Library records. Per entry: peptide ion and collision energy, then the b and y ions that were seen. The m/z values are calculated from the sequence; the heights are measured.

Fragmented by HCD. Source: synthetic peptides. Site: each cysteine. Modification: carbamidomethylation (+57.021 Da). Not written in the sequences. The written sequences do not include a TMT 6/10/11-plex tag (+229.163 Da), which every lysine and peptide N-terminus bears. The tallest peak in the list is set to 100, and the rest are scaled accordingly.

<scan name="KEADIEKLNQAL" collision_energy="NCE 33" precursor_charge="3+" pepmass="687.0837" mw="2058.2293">
<moz>132.1019 203.1390 294.2177 331.1976 358.7390 394.2575 445.2405 451.7710 508.3130 572.8344 751.4633 808.0053 865.0268 902.5347 929.0561 964.5746 1044.6251 1144.6614 1157.7091</moz>
<RelativeIntensity>5 5 3 3 13 8 2 100 10 16 16 13 16 3 6 2 5 2 11</RelativeIntensity>
<label>"y1" "y2" "b1^2" "y3" "b2^2" "b3^2" "y4" "b4^2" "b5^2" "b6^2" "b7^2" "b8^2" "b9^2" "b4" "b10^2" "b11^2" "y7" "b6" "y8"</label>
</scan>

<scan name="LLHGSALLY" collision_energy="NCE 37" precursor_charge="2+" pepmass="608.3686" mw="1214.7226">
<moz>182.0812 295.1652 325.7130 343.2543 369.2290 404.7476 456.3383 461.2896 593.3973 650.4187 737.4507 808.4879 921.5719</moz>
<RelativeIntensity>6 5 22 6 87 100 15 9 11 4 9 22 8</RelativeIntensity>
<label>"y1" "y2" "b4^2" "b1" "b5^2" "b6^2" "b2" "b7^2" "b3" "b4" "b5" "b6" "b7"</label>
</scan>

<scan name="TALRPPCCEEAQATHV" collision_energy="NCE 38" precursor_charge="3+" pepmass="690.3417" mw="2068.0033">
<moz>255.1452 331.2179 336.2237 356.1928 402.2550 427.2299 513.2918 515.3391 593.3071 657.8284 671.4402 722.3497 757.8683 821.8976 857.4161 907.9400 1514.7292</moz>
<RelativeIntensity>67 5 4 10 5 5 6 6 8 20 9 64 46 100 50 29 4</RelativeIntensity>
<label>"y2" "b1" "b4^2" "y3" "b2" "y4" "b7^2" "b3" "b8^2" "b9^2" "b4" "b10^2" "b11^2" "b12^2" "b13^2" "b14^2" "b11"</label>
</scan>

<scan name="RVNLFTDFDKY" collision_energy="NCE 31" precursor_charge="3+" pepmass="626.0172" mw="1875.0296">
<moz>182.0812 300.1950 356.7370 430.2712 480.7950 538.3085 539.3391 599.3827 611.8427 654.3660 669.3562 712.4667 801.4344 847.9852 916.4614 960.5828 1017.5090 1075.6097 1164.5775 1277.6615 1337.7051</moz>
<RelativeIntensity>3 6 6 16 11 100 44 2 8 26 50 5 53 2 24 2 24 11 7 1 5</RelativeIntensity>
<label>"y1" "b3^2" "b4^2" "b5^2" "b6^2" "b7^2" "y2" "b3" "b8^2" "y3" "b9^2" "b4" "y4" "b10^2" "y5" "b6" "y6" "b7" "y7" "y8" "b9"</label>
</scan>

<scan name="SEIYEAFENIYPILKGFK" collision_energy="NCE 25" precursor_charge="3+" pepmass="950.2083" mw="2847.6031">
<moz>376.2757 446.2448 525.8574 559.3289 580.3656 630.9258 712.4575 826.0210 851.4348 922.4719 964.0765 999.5950 1050.7075 1064.1163 1135.1296 1145.6481 1198.5829 1202.1901 1237.1746 1260.8444 1312.6259 1423.9077 1425.7100</moz>
<RelativeIntensity>32 13 22 14 41 100 59 28 25 33 35 20 16 17 56 29 28 20 23 88 25 16 21</RelativeIntensity>
<label>"y1" "b2" "y5^2" "b3" "y3" "y7^2" "y8^2" "y10^2" "b5" "b6" "y12^2" "y13^2" "y5" "y14^2" "b15^2" "y15^2" "b8" "y16^2" "b17^2" "y7" "b9" "y8" "b10"</label>
</scan>

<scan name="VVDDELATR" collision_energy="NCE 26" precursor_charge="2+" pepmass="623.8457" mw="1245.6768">
<moz>175.1190 276.1666 329.2386 347.2037 428.3070 460.2878 543.3340 589.3304 658.3609 704.3574 787.4035 819.3843 900.4876 918.4527 971.5247 1072.5724</moz>
<RelativeIntensity>40 4 42 6 15 45 71 98 100 70 61 15 33 54 34 26</RelativeIntensity>
<label>"y1" "y2" "b1" "y3" "b2" "y4" "b3" "y5" "b4" "y6" "b5" "y7" "b6" "y8" "b7" "b8"</label>
</scan>

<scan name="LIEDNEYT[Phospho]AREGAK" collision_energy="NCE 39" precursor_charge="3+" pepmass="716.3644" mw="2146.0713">
<moz>343.2543 376.2757 395.2426 430.7612 447.3128 456.3383 504.3343 585.3809 633.3769 700.4079 814.4508 860.5151 943.4934</moz>
<RelativeIntensity>100 80 17 62 19 42 52 22 42 65 24 5 24</RelativeIntensity>
<label>"b1" "y1" "y5^2" "y6^2" "y2" "b2" "y3" "b3" "y4" "b4" "b5" "y6" "b6"</label>
</scan>

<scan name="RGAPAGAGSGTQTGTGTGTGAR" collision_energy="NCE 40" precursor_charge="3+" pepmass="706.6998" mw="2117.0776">
<moz>175.1190 193.6393 222.1500 246.1561 257.6686 303.1775 306.1950 341.7135 370.2242 386.2713 404.2252 405.7428 434.2535 443.2928 461.2467 477.7696 506.2803 514.3299 556.8041 562.2944 611.3827 619.3158 620.8334 671.3572 682.4198 699.8680 720.3635 739.4412 750.3918 777.3849 778.9026 810.4783 829.4264 867.4998 878.4326 954.5319 1006.4912 1011.5533 1107.5389 1112.6010 1164.5603 1240.6595 1251.5924 1308.6139 1379.6510 1436.6724 1604.7623</moz>
<RelativeIntensity>34 2 3 4 5 11 9 10 31 13 8 29 49 4 28 36 43 14 24 19 2 57 26 6 10 5 33 27 1 100 2 15 1 22 99 11 27 18 9 12 11 3 5 7 2 2 1</RelativeIntensity>
<label>"y1" "b1^2" "b2^2" "y2" "b3^2" "y3" "b4^2" "b5^2" "b6^2" "b1" "y4" "b7^2" "b8^2" "b2" "y5" "b9^2" "b10^2" "b3" "b11^2" "y6" "b4" "y7" "b12^2" "b13^2" "b5" "b14^2" "y8" "b6" "b15^2" "y9" "b16^2" "b7" "b17^2" "b8" "y10" "b9" "y11" "b10" "y12" "b11" "y13" "b12" "y14" "y15" "y16" "y17" "y19"</label>
</scan>

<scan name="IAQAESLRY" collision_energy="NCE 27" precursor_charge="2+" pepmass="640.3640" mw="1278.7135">
<moz>182.0812 338.1823 343.2543 414.2914 538.2984 542.3500 549.8271 613.3871 667.3409 738.3781 742.4297 829.4617 866.4366 937.4738 942.5458</moz>
<RelativeIntensity>12 4 58 25 49 21 98 21 7 17 84 38 27 100 24</RelativeIntensity>
<label>"y1" "y2" "b1" "b2" "y4" "b3" "b8^2" "b4" "y5" "y6" "b5" "b6" "y7" "y8" "b7"</label>
</scan>

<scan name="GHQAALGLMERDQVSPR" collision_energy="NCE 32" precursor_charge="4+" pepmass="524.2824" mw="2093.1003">
<moz>175.1190 212.6289 272.1717 276.6582 287.1917 312.1768 347.6953 359.2037 404.2374 424.2506 429.2330 432.7481 458.2722 493.7543 552.3091 559.2746 586.3307 615.8166 623.3463 644.3273 694.3834 700.8694 701.3577 736.3879 771.9065 835.9358 864.4889</moz>
<RelativeIntensity>10 12 8 100 13 67 22 8 1 75 8 3 4 4 9 11 18 9 6 60 6 35 35 32 17 1 1</RelativeIntensity>
<label>"y1" "b2^2" "y2" "b3^2" "b1" "b4^2" "b5^2" "y3" "b6^2" "b2" "y7^2" "b7^2" "y4" "y8^2" "b3" "y9^2" "y5" "y10^2" "b4" "y11^2" "b5" "y12^2" "y6" "y13^2" "y14^2" "y15^2" "b7"</label>
</scan>